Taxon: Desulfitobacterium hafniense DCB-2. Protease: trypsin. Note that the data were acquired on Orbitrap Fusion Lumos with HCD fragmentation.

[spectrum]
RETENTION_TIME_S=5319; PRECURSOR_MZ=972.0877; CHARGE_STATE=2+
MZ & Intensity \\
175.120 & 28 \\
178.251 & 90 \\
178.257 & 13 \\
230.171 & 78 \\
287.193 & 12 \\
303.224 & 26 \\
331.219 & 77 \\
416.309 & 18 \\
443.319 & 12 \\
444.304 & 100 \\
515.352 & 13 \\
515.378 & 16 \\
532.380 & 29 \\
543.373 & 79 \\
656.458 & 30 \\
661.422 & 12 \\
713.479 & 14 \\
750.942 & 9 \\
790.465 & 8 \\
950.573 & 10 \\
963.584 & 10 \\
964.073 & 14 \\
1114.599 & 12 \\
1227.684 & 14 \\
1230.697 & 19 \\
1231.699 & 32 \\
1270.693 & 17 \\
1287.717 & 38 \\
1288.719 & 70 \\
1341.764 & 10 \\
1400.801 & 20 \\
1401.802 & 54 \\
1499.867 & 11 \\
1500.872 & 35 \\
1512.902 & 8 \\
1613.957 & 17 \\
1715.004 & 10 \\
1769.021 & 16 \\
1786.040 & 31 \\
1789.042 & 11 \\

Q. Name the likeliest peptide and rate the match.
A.
1) (+229.16)-TIVLGPLTEEEK(+229.16)R: very high, 99%

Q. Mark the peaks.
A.
  175.120 y_1 +R
  532.380 y_2 +K(+229.16)
  661.422 y_3 +E
  790.465 y_4 +E
  1230.697 y_8
  1287.717 y_9 +G
  1400.801 y_10 +L
  1499.867 y_11 +V
  331.219 b_1 +(+229.16)-T
  444.304 b_2 +I
  543.373 b_3 +V
  656.458 b_4 +L
  713.479 b_5 +G
  515.352 y_2-17
  1270.693 y_9-17
  303.224 a_1
  416.309 a_2
  515.378 a_3
  230.171 tag ion